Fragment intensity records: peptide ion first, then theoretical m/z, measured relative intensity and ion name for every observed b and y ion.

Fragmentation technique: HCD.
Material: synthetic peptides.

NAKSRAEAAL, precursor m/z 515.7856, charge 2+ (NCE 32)
132.102: 43.0 "y_1"
186.087: 23.0 "b_2"
203.139: 28.0 "y_2"
314.680: 2.0 "b_6(2+)"
379.201: 22.0 "b_7(2+)"
414.720: 41.0 "b_8(2+)"
423.246: 41.0 "y_8(2+)"
450.238: 54.0 "b_9(2+)"
458.764: 37.0 "y_9(2+)"
557.315: 4.0 "b_5"
630.357: 11.0 "y_6"
717.389: 100.0 "y_7"
757.395: 22.0 "b_7"
828.432: 32.0 "b_8"
845.484: 99.0 "y_8"
899.469: 38.0 "b_9"
916.521: 13.0 "y_9"

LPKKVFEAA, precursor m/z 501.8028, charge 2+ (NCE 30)
161.092: 17.0 "y_2"
211.144: 7.0 "b_2"
290.135: 2.0 "y_3"
339.239: 2.0 "b_3"
396.734: 5.0 "y_7(2+)"
421.760: 6.0 "b_7(2+)"
437.203: 1.0 "y_4"
445.261: 100.0 "y_8(2+)"
457.279: 17.0 "b_8(2+)"
566.402: 2.0 "b_5"
664.366: 6.0 "y_6"
713.471: 3.0 "b_6"
792.461: 13.0 "y_7"
842.513: 6.0 "b_7"
889.514: 16.0 "y_8"
913.551: 2.0 "b_8"

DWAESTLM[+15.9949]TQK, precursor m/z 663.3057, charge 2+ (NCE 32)
147.113: 8.0 "y_1"
275.171: 5.0 "y_2"
302.114: 100.0 "b_2"
373.151: 24.0 "b_3"
376.219: 22.0 "y_3"
502.193: 5.0 "b_4"
523.254: 19.0 "y_4"
636.339: 13.0 "y_5"
737.386: 15.0 "y_6"
824.418: 43.0 "y_7"
953.461: 32.0 "y_8"
1024.498: 50.0 "y_9"

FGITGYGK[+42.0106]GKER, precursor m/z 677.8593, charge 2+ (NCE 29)
175.119: 12.0 "y_1"
205.097: 18.0 "b_2"
304.162: 8.0 "y_2"
318.181: 15.0 "b_3"
419.229: 15.0 "b_4"
432.257: 3.0 "y_3"
440.238: 6.0 "y_7(2+)"
468.749: 18.0 "y_8(2+)"
476.250: 6.0 "b_5"
489.278: 18.0 "y_4"
519.272: 100.0 "y_9(2+)"
575.814: 31.0 "y_10(2+)"
604.325: 43.0 "y_11(2+)"
639.314: 4.0 "b_6"
659.383: 9.0 "y_5"
716.405: 56.0 "y_6"
879.468: 30.0 "y_7"
936.490: 93.0 "y_8"
1037.537: 94.0 "y_9"
1150.621: 5.0 "y_10"
1180.600: 4.0 "b_11"
1207.643: 6.0 "y_11"

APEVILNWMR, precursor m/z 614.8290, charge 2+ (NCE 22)
169.097: 23.0 "b_2"
175.119: 12.0 "y_1"
298.140: 39.0 "b_3"
306.159: 11.0 "y_2"
397.208: 49.0 "b_4"
416.729: 2.0 "y_6(2+)"
492.239: 14.0 "y_3"
510.292: 37.0 "b_5"
530.784: 4.0 "y_8(2+)"
579.310: 100.0 "y_9(2+)"
606.282: 57.0 "y_4"
623.376: 21.0 "b_6"
719.366: 71.0 "y_5"
737.419: 5.0 "b_7"
832.450: 75.0 "y_6"
923.499: 3.0 "b_8"
931.518: 32.0 "y_7"
1054.539: 3.0 "b_9"
1060.561: 29.0 "y_8"

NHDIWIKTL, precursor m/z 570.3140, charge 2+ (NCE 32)
132.102: 21.0 "y_1"
233.150: 72.0 "y_2"
252.109: 97.0 "b_2"
361.245: 50.0 "y_3"
367.136: 77.0 "b_3"
474.329: 11.0 "y_4"
480.220: 86.0 "b_4"
504.767: 17.0 "b_8(2+)"
513.293: 9.0 "y_8(2+)"
660.408: 9.0 "y_5"
666.299: 100.0 "b_5"
773.492: 8.0 "y_6"
779.383: 86.0 "b_6"
888.519: 9.0 "y_7"
907.478: 10.0 "b_7"

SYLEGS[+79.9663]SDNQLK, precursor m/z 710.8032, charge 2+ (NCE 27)
147.113: 28.0 "y_1"
251.103: 100.0 "b_2"
260.197: 12.0 "y_2"
364.187: 39.0 "b_3"
493.229: 12.0 "b_4"
502.298: 12.0 "y_4"
529.214: 9.0 "y_9(2+)"
585.756: 34.0 "y_10(2+)"
871.356: 8.0 "y_7"
928.377: 70.0 "y_8"
1057.420: 28.0 "y_9"
1170.504: 26.0 "y_10"
1274.494: 10.0 "b_11"

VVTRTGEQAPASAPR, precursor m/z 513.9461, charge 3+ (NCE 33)
175.119: 2.0 "y_1"
199.144: 17.0 "b_2"
272.172: 4.0 "y_2"
299.669: 68.0 "y_6(2+)"
335.188: 2.0 "y_7(2+)"
343.209: 4.0 "y_3"
372.206: 3.0 "b_7(2+)"
430.241: 31.0 "y_4"
436.235: 6.0 "b_8(2+)"
456.293: 2.0 "b_4"
471.754: 3.0 "b_9(2+)"
501.278: 30.0 "y_5"
598.331: 100.0 "y_6"
614.362: 1.0 "b_6"
669.368: 8.0 "y_7"
671.347: 34.0 "y_13(2+)"
720.881: 8.0 "y_14(2+)"
743.405: 17.0 "b_7"
871.463: 14.0 "b_8"
942.500: 15.0 "b_9"

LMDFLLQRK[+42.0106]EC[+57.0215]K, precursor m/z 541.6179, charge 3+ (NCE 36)
147.113: 16.0 "y_1"
245.132: 9.0 "b_2"
307.143: 39.0 "y_2"
360.159: 8.0 "b_3"
436.186: 5.0 "y_3"
445.729: 2.0 "y_6(2+)"
502.271: 21.0 "y_7(2+)"
507.227: 2.0 "b_4"
558.813: 26.0 "y_8(2+)"
606.292: 6.0 "y_4"
632.348: 57.0 "y_9(2+)"
689.861: 100.0 "y_10(2+)"
755.381: 59.0 "y_11(2+)"
762.393: 21.0 "y_5"
890.451: 40.0 "y_6"
1003.535: 53.0 "y_7"
1116.619: 20.0 "y_8"
1263.688: 4.0 "y_9"
1378.715: 2.0 "y_10"

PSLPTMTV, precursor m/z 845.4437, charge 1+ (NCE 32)
185.092: 11.0 "b_2"
219.134: 11.0 "y_2"
298.176: 16.0 "b_3"
350.174: 15.0 "y_3"
395.229: 7.0 "b_4"
451.222: 5.0 "y_4"
496.277: 8.0 "b_5"
548.275: 100.0 "y_5"
627.317: 9.0 "b_6"
661.359: 14.0 "y_6"
728.365: 5.0 "b_7"

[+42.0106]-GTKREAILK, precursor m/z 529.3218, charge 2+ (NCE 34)
147.113: 100.0 "y_1"
201.087: 5.0 "b_2"
260.197: 59.0 "y_2"
307.666: 2.0 "b_5(2+)"
329.182: 12.0 "b_3"
343.185: 10.0 "b_6(2+)"
373.281: 5.0 "y_3"
399.727: 32.0 "b_7(2+)"
429.282: 2.0 "y_7(2+)"
444.318: 4.0 "y_4"
456.269: 9.0 "b_8(2+)"
479.806: 2.0 "y_8(2+)"
485.283: 8.0 "b_4"
573.361: 1.0 "y_5"
614.326: 9.0 "b_5"
685.363: 31.0 "b_6"
729.462: 4.0 "y_6"
798.447: 83.0 "b_7"
911.531: 49.0 "b_8"